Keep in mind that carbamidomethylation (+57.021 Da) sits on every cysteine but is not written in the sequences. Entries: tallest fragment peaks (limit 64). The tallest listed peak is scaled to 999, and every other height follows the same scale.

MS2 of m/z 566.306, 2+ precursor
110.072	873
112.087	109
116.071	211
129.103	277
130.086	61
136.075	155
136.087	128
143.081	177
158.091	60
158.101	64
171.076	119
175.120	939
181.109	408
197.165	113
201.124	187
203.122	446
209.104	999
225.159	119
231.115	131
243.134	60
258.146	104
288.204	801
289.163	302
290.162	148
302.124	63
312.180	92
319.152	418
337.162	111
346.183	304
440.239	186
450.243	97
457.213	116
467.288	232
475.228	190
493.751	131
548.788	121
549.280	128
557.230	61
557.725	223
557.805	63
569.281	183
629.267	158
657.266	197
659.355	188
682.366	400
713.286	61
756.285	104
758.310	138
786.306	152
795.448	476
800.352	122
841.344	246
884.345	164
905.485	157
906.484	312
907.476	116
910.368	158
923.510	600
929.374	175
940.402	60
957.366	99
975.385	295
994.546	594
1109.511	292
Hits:
* HAQLLEQHR: 0.99
Chemical formula: C48H78N18O14
Calculated monoisotopic mass: 1130.5945 Da
Share of listed intensity explained: 46%
From protein: Multifunctional protein CAD (CAD, P27708)
Residues: 846-854
Taxon: Homo sapiens
Peaks accounted for:
H immonium: 110.072
R-NH3 immonium: 112.087
y1-NH3: 158.091
y1: 175.120
a2: 181.109
b2: 209.104
internal LE: 243.134
y2: 312.180
b3-H2O: 319.152
b3: 337.162
y3: 440.239
b4: 450.243
y4: 569.281
y5: 682.366
y6: 795.448
y7-NH3: 906.484
y7: 923.510
y8: 994.546

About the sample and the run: Source organism: Homo sapiens. Fragmentation method: HCD.